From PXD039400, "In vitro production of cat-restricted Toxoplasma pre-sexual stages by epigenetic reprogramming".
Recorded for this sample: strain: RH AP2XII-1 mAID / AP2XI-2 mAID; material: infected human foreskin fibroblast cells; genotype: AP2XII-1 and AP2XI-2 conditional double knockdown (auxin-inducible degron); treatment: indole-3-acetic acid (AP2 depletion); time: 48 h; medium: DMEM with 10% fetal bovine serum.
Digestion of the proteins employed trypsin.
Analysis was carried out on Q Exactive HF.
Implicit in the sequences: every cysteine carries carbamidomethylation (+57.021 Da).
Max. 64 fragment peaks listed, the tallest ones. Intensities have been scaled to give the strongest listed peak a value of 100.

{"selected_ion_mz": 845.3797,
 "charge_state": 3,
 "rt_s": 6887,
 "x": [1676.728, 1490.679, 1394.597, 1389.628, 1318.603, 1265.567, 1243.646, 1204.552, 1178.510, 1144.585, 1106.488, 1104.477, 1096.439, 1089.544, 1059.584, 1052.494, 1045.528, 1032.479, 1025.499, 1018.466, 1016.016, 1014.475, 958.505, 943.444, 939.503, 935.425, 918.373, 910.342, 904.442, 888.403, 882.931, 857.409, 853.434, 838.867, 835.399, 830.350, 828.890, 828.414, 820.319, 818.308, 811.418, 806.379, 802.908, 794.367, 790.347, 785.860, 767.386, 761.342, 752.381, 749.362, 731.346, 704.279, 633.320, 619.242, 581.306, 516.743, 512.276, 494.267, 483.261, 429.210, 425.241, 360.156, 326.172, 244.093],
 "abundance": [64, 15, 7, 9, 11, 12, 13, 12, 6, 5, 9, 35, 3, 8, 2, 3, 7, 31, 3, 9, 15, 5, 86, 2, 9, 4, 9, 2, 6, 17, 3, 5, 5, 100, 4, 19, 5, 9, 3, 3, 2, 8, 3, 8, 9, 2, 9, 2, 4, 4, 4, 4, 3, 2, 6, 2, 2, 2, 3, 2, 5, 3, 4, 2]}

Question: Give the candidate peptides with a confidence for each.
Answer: SCSPVEVVPGQESCNHWSAFTR
Chance of being right: 99%

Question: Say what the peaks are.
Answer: 494.267 [y4+]; 581.306 [y5+]; 767.386 [y6+]; 904.442 [y7+]; 1178.510 [y9+]; 1265.567 [y10+]; 1394.597 [y11+]; 790.347 [y13++]; 1676.728 [y14+]; 838.867 [y14++]; 888.403 [y15++]; 749.362 [y6-H2O+]; 830.350 [y14-NH3++]; 326.172 [PVE internal]; 425.241 [PVEV internal]

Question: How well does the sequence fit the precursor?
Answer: Theoretical m/z = 845.3778, thus error = +2.3 ppm.

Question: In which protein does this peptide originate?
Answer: Microneme protein MIC12 (BN1205_109190, B9QP44, Toxoplasma gondii), residues 1506 to 1527.

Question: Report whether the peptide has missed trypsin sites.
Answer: No.